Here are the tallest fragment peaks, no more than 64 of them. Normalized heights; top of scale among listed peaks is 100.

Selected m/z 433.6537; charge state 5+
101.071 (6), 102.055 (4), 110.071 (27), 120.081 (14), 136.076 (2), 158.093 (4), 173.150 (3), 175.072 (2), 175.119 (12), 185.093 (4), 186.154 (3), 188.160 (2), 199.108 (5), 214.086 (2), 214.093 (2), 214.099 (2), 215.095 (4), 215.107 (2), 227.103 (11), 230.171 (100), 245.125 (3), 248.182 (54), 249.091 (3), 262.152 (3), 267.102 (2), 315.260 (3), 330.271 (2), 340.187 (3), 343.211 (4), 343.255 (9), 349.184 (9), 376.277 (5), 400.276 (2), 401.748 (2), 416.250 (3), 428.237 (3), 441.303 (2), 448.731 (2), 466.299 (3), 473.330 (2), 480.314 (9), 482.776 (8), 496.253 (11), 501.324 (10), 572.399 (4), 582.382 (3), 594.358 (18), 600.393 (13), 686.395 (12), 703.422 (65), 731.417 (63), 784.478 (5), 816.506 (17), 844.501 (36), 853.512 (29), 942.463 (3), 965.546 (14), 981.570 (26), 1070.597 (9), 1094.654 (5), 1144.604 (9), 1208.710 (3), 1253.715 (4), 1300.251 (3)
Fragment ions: 101.071 imm Q, 102.055 imm E, 110.071 imm H, 120.081 imm F, 158.093 y1-NH3, 175.072 int SS, 175.119 y1, 199.108 int PE-CO, 227.103 int PE, 230.171 cleaved tag, 245.125 y2-NH3, 262.152 y2, 315.260 a1, 340.187 int LPE, 343.255 b1, 349.184 y3, 480.314 b2, 482.776 y6-NH3^2, 496.253 y4, 594.358 b3, 703.422 a4, 731.417 b4, 816.506 a5, 844.501 b5, 853.512 y5, 981.570 y6, 1070.597 b7, 1094.654 y7
Suggested sequence: [+229.1629]-IHNHLPEIQK[+229.1629]FSSR
Est. probability: 99%
Also possible: none
Elemental formula: C92[13C]8H160N26[15N]2O25
Precursor mass error: +0.1 ppm
Matched intensity: 72%
From protein: Mitochondrial inner membrane protein OXA1L (OXA1L, Q15070)
Position in protein: 169-182
Order taken from the database: P6-E7

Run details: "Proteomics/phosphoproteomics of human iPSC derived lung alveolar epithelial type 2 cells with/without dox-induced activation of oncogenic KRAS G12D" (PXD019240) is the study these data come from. The sample was obtained from Homo sapiens. Experimental condition: strain: iPSC line with NKX2-1 GFP and SFTPC tdTomato reporters; material: iPSC-derived alveolar epithelial type 2 cells; genotype: doxycycline-inducible KRAS G12D in AAVS1; extract: whole proteome; tmt mix: doxycycline vs vehicle. Digestion enzyme: trypsin. Mass spectrometer used: Q Exactive HF-X. Note that fragments of known charge are reported as if singly charged.